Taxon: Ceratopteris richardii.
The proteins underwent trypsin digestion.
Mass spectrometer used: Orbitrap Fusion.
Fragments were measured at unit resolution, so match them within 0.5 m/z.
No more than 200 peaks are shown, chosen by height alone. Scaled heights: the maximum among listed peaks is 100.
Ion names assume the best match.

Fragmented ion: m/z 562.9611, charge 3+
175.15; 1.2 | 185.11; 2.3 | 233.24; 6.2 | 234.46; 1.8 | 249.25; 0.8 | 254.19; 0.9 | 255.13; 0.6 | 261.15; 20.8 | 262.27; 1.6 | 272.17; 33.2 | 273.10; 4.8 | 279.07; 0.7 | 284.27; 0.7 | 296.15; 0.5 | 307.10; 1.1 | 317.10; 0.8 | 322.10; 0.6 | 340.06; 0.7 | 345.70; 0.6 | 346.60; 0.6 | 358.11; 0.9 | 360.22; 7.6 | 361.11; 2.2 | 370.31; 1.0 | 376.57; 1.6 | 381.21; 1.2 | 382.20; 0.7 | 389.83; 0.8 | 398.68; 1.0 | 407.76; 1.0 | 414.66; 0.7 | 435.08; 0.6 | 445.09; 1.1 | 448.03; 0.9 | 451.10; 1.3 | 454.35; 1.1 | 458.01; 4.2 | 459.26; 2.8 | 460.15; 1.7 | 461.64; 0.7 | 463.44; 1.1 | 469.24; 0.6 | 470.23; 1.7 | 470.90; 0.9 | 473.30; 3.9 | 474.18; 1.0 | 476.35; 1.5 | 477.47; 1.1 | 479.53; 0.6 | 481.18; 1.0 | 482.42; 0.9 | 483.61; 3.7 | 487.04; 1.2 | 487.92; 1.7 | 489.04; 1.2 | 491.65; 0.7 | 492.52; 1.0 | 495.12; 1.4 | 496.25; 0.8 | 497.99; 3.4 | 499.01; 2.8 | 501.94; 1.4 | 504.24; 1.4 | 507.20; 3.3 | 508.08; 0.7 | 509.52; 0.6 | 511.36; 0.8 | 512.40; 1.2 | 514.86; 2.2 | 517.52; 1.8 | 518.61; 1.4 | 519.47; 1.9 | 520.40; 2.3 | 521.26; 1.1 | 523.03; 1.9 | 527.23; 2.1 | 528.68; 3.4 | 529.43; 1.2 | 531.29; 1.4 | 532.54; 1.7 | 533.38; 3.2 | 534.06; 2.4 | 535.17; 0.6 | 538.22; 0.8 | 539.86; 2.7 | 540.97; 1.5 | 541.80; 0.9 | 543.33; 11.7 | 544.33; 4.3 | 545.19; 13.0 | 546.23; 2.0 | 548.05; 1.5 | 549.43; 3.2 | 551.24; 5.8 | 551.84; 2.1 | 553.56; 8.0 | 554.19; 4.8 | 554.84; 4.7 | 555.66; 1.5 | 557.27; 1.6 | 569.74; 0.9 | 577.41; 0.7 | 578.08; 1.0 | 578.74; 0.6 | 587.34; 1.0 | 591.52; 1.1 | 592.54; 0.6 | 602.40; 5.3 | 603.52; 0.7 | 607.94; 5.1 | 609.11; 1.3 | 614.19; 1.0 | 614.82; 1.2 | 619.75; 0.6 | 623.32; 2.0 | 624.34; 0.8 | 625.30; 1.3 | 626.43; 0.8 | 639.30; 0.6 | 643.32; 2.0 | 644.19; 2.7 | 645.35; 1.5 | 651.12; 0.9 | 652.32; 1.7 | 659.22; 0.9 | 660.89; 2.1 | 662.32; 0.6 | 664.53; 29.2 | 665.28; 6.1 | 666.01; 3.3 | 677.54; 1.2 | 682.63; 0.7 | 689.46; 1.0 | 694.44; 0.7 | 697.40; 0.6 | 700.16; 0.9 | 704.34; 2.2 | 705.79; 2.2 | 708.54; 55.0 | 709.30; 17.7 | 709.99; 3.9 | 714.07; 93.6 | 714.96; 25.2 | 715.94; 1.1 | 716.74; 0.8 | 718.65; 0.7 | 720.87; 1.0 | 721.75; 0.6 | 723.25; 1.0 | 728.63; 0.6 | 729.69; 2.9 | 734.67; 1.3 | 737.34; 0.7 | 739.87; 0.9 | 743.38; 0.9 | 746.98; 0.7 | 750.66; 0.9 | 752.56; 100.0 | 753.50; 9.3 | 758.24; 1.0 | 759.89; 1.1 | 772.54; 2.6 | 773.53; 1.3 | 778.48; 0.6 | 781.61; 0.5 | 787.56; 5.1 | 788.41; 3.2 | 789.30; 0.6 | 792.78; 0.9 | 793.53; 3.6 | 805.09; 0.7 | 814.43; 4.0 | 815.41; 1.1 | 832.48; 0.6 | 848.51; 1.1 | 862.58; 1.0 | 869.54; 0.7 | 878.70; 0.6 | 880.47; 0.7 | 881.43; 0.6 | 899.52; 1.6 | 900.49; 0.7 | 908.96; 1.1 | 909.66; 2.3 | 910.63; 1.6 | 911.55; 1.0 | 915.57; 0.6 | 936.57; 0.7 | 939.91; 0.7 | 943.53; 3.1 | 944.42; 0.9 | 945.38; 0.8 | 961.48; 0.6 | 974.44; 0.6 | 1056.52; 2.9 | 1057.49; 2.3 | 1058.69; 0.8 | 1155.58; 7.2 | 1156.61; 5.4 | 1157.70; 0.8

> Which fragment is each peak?
y2 at 272.17, y8(2+) at 514.86, y9(2+) at 543.33, y10(2+) at 607.94, y11(2+) at 664.53, y12(2+) at 714.07, y13(2+) at 787.56, b2 at 261.15, b3 at 360.22, b4 at 473.30, b5 at 602.40, b7 at 772.54, b8 at 909.66, b12(2+) at 708.54, a2 at 233.24, b3 iso1 at 361.11, b4 iso1 at 474.18, b5 iso1 at 603.52, b7 iso1 at 773.53, b8 iso1 at 910.63

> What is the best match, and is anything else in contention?
#1 IFVIEGLHPMYDPR (prob. 0.99)

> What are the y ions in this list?
y2, y8, y9, y10, y11, y12 and y13.

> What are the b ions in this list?
b2, b3, b4, b5, b7, b8 and b12.